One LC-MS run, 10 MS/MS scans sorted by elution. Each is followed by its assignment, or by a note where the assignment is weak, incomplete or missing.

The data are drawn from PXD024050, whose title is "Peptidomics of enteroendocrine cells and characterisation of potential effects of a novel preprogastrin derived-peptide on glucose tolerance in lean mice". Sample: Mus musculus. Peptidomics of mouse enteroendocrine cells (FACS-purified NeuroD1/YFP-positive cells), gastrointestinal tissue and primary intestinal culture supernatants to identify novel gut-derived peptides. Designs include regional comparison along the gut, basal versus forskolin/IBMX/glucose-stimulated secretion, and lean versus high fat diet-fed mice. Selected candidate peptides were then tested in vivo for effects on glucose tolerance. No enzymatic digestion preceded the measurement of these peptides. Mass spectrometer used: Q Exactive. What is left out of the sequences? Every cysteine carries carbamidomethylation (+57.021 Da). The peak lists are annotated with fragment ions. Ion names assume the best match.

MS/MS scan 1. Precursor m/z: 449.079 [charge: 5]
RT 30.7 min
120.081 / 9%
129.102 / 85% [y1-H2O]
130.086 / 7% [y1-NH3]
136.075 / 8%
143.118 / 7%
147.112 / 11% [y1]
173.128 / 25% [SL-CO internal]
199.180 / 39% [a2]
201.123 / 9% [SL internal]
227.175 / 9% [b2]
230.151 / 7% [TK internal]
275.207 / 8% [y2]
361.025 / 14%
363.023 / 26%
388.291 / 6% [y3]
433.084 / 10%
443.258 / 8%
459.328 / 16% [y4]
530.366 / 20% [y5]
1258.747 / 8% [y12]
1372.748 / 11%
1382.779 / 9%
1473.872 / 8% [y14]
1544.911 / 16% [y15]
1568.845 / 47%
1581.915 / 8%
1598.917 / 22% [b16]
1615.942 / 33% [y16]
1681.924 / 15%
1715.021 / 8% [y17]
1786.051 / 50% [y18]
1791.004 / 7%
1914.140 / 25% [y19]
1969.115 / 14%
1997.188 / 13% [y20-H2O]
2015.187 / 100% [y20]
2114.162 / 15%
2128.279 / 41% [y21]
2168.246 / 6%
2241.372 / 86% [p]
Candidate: LITKAVAASKERSGVSLAALKK
Match probability: 0.99
Mods: none
Elemental formula: C99H181N29O29
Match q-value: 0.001

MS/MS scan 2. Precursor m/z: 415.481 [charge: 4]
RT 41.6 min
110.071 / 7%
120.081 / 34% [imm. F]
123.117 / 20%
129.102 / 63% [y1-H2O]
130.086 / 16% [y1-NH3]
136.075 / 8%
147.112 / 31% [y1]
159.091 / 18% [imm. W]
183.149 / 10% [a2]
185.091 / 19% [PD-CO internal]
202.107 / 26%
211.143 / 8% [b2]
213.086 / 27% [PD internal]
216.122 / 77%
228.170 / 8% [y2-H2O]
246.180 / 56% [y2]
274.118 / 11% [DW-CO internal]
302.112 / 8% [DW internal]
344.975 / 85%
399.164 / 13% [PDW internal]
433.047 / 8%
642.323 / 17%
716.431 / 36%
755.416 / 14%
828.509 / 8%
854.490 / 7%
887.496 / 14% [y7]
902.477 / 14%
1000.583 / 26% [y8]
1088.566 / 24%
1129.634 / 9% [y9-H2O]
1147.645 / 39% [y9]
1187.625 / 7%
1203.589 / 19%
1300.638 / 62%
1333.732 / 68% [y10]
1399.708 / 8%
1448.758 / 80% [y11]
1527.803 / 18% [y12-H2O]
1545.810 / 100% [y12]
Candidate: IPDWFLNRQKDVK
Match probability: 0.99
Mods: none
Elemental formula: C77H119N21O20
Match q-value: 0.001

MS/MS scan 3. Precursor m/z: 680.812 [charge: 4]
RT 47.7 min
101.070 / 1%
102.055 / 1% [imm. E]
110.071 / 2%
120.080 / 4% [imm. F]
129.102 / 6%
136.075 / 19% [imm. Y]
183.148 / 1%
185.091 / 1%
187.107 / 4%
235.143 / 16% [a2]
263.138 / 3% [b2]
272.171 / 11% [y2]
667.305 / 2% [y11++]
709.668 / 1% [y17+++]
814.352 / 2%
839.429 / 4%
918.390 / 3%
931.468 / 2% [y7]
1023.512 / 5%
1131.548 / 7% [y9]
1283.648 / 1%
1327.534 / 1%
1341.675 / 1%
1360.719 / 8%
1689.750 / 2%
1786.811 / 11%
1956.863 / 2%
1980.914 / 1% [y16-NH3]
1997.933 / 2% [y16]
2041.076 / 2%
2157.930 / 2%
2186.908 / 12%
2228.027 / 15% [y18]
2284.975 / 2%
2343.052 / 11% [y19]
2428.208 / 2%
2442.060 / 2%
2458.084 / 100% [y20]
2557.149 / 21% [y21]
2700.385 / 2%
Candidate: YVDDTEFVRFDSDAENPRYEPR
Match probability: 0.90
Mods: none
Elemental formula: C119H170N32O42
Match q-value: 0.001

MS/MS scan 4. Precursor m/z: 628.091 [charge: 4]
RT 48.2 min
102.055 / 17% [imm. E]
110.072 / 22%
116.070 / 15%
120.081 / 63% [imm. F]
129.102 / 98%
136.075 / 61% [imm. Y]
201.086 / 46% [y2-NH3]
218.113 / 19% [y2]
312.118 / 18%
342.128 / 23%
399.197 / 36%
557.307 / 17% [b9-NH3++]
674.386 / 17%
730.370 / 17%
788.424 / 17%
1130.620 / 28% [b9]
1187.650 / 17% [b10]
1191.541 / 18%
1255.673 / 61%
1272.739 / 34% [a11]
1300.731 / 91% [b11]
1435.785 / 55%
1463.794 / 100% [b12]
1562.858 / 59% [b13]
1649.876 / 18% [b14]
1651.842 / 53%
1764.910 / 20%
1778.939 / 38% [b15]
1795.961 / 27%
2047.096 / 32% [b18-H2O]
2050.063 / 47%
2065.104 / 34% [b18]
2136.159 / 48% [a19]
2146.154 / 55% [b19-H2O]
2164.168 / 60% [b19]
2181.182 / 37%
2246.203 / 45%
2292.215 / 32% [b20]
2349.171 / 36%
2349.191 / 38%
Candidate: NKDIRKFLDGIYVSEKGTVQQA
Match probability: 0.90
Mods: none
Elemental formula: C111H181N31O35
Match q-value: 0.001

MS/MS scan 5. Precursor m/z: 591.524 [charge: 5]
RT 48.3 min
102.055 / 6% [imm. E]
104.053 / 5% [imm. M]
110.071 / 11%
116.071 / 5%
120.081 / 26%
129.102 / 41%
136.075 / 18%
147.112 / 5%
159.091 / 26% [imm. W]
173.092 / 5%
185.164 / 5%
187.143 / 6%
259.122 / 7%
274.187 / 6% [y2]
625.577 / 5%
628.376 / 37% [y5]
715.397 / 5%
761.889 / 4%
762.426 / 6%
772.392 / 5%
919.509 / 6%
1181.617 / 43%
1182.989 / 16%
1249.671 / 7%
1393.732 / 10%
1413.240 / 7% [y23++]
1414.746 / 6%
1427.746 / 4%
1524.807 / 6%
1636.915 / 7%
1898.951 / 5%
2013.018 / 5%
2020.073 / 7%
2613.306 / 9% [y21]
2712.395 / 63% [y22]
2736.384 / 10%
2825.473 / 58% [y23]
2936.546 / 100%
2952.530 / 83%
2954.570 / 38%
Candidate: KIVDQIRPDRQTLMWSATWPKEVR
Match probability: 0.90
Mods: none
Elemental formula: C132H213N39O36S
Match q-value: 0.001

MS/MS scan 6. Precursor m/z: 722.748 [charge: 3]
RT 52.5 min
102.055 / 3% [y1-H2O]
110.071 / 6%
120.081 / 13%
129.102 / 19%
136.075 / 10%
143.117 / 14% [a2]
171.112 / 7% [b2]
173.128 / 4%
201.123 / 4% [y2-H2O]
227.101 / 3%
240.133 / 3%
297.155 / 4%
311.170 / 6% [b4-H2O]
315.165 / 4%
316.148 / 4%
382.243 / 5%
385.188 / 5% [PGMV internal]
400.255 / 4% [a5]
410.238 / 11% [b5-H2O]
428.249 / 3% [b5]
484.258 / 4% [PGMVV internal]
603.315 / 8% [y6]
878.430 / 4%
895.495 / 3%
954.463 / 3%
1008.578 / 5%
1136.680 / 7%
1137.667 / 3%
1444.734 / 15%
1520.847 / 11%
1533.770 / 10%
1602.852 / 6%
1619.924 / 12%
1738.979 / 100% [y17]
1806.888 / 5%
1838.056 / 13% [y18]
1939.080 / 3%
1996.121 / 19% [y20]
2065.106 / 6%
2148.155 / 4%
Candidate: GIGTVPVGRVETGVLKPGMVVT
Match probability: 0.60

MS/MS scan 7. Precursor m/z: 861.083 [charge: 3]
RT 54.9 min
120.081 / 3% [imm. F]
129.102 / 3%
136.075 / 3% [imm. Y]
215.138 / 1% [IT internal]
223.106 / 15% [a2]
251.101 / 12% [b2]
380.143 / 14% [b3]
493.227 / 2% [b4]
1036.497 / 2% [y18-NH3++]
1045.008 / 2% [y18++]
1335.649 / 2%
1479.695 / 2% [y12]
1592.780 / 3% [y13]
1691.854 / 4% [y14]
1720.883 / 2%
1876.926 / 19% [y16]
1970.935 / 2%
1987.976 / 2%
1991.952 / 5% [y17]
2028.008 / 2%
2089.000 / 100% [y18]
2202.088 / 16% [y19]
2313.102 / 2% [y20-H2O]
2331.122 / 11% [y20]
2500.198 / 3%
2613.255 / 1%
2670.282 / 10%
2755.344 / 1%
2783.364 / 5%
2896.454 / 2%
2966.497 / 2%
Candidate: SYELPDGQVITIGNERFRCPET
Match probability: 0.90
Mods: only the fixed ones
Elemental formula: C111H173N31O38S
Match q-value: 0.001

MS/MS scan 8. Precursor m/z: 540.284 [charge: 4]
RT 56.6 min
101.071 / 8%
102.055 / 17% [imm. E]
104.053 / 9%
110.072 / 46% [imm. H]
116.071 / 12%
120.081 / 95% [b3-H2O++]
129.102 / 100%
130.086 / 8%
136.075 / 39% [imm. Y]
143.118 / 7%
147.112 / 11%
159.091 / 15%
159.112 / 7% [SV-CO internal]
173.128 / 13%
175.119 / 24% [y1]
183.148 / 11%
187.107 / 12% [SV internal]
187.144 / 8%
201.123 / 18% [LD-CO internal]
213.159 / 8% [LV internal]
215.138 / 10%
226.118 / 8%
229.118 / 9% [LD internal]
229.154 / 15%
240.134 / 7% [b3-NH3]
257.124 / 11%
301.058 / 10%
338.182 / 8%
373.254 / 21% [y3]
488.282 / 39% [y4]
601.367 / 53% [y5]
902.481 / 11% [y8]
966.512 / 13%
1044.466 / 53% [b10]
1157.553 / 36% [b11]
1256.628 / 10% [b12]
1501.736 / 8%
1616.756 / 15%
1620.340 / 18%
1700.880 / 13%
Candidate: AKGHYTEGAELVDSVLDVVR
Match probability: 0.90
Mods: none
Elemental formula: C94H152N26O32
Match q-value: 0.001

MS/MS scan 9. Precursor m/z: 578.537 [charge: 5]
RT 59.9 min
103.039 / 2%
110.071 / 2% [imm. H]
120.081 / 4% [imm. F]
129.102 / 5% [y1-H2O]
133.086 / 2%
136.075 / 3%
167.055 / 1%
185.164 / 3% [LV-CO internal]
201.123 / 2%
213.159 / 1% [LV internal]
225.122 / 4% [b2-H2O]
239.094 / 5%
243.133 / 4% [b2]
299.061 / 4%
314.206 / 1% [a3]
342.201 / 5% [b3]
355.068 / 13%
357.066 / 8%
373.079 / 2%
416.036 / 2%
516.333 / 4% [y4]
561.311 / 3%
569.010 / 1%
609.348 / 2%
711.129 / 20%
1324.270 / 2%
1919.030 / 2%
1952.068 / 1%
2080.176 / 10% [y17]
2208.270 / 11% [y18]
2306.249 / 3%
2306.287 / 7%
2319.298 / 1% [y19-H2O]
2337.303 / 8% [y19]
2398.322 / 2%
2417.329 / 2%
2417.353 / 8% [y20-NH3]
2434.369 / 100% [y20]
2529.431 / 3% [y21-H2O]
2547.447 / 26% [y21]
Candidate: [Acetyl]-SLVIPEKFQHILRVLNTNIDGRRK
Match probability: 0.90
Mods: acetylation on the N-terminus
Elemental formula: C129H218N40O35
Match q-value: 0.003

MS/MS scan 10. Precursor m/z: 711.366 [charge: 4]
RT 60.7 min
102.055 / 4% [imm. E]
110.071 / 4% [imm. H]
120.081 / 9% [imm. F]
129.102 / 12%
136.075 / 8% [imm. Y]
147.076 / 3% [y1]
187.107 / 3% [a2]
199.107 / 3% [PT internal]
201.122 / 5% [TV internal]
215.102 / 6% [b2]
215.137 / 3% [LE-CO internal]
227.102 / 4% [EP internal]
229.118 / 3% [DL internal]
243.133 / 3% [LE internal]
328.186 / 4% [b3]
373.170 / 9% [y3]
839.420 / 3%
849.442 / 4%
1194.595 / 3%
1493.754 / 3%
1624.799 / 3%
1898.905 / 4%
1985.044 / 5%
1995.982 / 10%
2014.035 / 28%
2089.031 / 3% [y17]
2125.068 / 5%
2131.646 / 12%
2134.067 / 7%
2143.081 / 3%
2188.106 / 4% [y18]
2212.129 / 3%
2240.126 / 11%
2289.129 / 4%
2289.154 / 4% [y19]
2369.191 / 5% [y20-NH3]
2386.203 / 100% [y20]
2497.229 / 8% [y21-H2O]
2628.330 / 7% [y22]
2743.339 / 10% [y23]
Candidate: VDLEPTVIDEVRTGTYRQLFHPEQ
Match probability: 0.90
Mods: none
Elemental formula: C126H196N34O41
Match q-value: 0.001